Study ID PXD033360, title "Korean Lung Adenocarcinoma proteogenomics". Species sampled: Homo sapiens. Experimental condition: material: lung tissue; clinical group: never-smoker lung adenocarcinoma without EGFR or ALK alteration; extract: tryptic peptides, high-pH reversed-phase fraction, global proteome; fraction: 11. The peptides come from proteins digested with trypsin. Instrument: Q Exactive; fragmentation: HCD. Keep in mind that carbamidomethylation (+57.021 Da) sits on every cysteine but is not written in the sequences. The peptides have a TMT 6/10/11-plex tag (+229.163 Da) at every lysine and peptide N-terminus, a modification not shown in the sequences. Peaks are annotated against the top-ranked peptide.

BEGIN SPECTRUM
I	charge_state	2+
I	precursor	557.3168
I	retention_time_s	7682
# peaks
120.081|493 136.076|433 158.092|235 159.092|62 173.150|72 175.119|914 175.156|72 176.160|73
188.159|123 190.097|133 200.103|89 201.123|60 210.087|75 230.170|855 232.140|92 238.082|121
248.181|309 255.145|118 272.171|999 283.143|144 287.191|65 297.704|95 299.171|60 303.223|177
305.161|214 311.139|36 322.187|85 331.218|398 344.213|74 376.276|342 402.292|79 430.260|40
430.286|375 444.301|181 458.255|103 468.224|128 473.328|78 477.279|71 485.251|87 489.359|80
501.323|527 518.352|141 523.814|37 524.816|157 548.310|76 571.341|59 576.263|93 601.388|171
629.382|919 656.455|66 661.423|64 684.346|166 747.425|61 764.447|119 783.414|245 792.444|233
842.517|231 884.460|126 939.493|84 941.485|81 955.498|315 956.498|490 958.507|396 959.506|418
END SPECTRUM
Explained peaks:
immonium F: 120.081
immonium Y: 136.076
y1-17: 158.092
y1: 175.119
internal-AQ: 200.103
whole tag: 230.170
internal-YF-28: 283.143
internal-VAQ: 299.171
a1: 303.223
y2-17: 305.161
internal-YF: 311.139
y2: 322.187
b1: 331.218
a2: 402.292
b2: 430.286
y3-17: 468.224
a3: 473.328
y3: 485.251
b3: 501.323
p-18^2: 548.310
a4: 601.388
b4: 629.382
y5: 684.346
a5: 764.447
y6: 783.414
b5: 792.444
Call: TVAQYFR - very high
Modifications: only the fixed ones | Formula: C49[13C]4H81N12[15N]O13 | Precursor error: +0.8 ppm | Share of listed intensity explained: 54% | Bond coverage: 6 of 6 | From protein: Protein argonaute-3 (AGO3, Q9H9G7) | Location: 308-314 | Protein's organism: Homo sapiens